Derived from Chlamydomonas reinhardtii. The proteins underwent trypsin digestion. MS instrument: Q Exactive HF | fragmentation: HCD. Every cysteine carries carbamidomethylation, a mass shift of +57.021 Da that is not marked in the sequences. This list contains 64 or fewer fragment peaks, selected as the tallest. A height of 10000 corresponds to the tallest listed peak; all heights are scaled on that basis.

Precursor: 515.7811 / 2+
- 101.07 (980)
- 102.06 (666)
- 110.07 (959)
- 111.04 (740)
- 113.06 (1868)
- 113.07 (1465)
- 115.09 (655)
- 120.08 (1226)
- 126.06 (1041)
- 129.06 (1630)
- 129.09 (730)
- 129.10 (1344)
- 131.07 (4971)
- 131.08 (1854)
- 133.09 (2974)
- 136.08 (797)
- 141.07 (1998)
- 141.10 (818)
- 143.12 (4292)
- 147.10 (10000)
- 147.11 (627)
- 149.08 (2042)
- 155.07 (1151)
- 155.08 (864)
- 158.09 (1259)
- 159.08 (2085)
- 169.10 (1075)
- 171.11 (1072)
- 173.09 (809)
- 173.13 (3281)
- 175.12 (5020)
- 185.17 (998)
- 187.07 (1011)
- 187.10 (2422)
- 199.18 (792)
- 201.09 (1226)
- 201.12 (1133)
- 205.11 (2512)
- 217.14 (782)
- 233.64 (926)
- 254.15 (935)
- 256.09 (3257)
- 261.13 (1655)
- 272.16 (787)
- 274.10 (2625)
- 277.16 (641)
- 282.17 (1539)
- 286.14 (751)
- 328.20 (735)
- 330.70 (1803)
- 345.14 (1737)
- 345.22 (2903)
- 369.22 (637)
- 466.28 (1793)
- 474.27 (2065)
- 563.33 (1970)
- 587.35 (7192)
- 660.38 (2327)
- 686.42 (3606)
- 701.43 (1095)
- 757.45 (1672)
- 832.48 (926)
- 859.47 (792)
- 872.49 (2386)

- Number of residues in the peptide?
  It contains 10 residues.

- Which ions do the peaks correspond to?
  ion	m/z
y1	175.12
y3	345.22
y4	474.27
y5	587.35
y6	686.42
y7	757.45
y8	872.49
b2	159.08
b3	274.10
b4	345.14
y1-NH3	158.09
y3-NH3	328.20
b2-H2O	141.07
b3-H2O	256.09
a2	131.08
int DAV	286.14
imm E	102.06

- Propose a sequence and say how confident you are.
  {"GTDAVLEGLR": 0.99}

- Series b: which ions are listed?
  b2, b3 and b4.

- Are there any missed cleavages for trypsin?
  Missed cleavages: none.